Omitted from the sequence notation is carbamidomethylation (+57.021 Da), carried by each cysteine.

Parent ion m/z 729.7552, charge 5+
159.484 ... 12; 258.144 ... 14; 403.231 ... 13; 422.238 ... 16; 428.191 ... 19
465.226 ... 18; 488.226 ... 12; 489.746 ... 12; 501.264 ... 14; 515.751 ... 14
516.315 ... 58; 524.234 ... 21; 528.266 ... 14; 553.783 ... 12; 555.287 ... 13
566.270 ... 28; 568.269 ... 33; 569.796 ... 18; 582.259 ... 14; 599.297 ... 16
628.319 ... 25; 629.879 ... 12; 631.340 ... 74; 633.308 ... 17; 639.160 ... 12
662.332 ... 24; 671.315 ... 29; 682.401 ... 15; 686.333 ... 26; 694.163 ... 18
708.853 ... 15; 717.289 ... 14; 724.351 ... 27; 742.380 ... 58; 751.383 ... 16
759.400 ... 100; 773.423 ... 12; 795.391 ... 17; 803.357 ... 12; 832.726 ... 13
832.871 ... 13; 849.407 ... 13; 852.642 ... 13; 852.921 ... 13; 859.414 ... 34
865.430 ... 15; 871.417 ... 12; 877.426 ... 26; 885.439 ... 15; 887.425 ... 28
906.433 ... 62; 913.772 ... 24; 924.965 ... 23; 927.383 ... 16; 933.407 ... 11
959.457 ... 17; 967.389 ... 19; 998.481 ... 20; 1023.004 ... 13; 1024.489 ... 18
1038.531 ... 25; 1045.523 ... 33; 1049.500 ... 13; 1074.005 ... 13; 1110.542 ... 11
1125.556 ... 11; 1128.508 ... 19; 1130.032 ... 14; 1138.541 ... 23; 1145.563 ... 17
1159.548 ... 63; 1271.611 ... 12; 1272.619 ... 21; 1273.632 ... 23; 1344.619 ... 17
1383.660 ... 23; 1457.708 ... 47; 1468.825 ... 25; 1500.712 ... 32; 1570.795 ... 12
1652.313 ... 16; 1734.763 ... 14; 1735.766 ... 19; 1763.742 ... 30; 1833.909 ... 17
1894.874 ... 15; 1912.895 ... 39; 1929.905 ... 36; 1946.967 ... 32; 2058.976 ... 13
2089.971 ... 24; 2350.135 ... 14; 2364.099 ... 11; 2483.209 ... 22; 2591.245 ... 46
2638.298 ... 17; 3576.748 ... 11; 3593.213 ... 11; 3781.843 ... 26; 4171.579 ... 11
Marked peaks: 403.23 -> y3 +QQK, 516.32 -> y4 +L, 631.34 -> y5 +D, 759.40 -> y6 +Q, 906.43 -> y7 +M(+15.99), 1344.62 -> y11, 1457.71 -> y12 +L, 2058.98 -> y17, 1130.03 -> y19(2+) +LS, 913.77 -> b25(3+), 258.14 -> y2-NH3, 742.38 -> y6-NH3, 1894.87 -> y16-NH3
Proposed sequence: VQGSCEGAHPHLLLSFPYGHLSFGFM(+15.99)QDLQQK
Reliability: probable
Elemental formula: C164H242N44O47S2
Calculated mass: 3643.7340 Da
Precursor mass error: +1.5 ppm
Matched intensity: 23%
Backbone bonds with an ion: 9 of 31
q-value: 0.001
Protein match: Macrosialin (CD68, P34810)
Location: 203-234
Neutral mass: 3643.740 Da

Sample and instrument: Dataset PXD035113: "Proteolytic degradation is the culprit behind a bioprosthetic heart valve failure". In terms of species, the sample is from Homo sapiens. Cleavage enzyme: trypsin. Mass spectrometer: maXis.